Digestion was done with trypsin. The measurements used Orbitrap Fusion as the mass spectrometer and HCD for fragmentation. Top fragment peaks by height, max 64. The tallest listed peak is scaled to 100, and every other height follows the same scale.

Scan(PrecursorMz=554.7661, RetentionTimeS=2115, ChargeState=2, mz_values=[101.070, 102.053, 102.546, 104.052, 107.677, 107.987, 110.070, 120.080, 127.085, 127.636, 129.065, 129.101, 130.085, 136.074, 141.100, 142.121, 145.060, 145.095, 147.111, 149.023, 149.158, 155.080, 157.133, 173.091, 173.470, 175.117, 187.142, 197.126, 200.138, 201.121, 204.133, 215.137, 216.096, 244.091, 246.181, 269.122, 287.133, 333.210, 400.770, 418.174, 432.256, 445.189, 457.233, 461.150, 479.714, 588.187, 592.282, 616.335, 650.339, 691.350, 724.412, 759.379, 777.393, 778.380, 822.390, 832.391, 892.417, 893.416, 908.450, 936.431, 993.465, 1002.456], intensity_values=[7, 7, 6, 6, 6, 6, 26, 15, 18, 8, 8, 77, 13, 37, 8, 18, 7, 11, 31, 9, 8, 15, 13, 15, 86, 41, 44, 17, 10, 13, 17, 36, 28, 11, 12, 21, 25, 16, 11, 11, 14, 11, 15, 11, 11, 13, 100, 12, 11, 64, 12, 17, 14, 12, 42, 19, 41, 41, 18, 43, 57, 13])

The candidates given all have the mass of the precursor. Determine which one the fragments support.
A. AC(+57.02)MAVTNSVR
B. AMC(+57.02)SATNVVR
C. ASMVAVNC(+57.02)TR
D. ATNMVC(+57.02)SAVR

ATNMVC(+57.02)SAVR, option D. Match counts for b and y ions: 1 for A, 1 for B, 1 for C and 9 for D.

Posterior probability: 99%
Fragment ions: imm M at 104.052, a2 at 145.095, b2-H2O at 155.080, b2 at 173.091, y1 at 175.117, b3-H2O at 269.122, b3 at 287.133, b4 at 418.174, y4 at 432.256, y5 at 592.282, y6 at 691.350, y7 at 822.390, y8 at 936.431